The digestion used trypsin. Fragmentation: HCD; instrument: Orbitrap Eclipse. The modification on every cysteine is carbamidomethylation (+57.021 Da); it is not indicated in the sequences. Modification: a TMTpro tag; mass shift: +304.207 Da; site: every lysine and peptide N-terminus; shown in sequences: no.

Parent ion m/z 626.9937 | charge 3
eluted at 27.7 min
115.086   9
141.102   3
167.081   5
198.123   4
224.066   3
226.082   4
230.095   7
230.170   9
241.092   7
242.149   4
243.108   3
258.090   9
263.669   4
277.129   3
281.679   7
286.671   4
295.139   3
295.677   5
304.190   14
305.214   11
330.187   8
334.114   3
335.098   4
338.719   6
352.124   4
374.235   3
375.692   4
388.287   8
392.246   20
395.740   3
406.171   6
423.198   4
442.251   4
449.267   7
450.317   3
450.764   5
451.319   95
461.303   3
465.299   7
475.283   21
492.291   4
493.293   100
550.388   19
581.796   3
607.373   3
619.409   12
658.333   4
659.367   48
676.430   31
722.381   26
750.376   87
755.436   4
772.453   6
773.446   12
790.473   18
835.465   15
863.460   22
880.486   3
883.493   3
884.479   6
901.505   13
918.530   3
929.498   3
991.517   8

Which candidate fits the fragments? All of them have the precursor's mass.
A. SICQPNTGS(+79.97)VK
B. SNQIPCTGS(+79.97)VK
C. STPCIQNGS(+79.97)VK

Answer: C (STPCIQNGS(+79.97)VK).

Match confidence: 0.99
Marked peaks: 451.319 is y1, 550.388 is y2, 392.246 is b1, 493.293 is b2, 750.376 is b4, 863.460 is b5, 991.517 is b6, 619.409 is y3-98, 676.430 is y4-98, 338.719 is y4-98^2, 790.473 is y5-98, 395.740 is y5-98^2, 918.530 is y6-98, 475.283 is b2-18, 465.299 is a2, 722.381 is a4, 835.465 is a5, 230.095 is internal-PC-28, 242.149 is internal-IQ, 243.108 is internal-QN, 258.090 is internal-PC, 305.214 is intact tag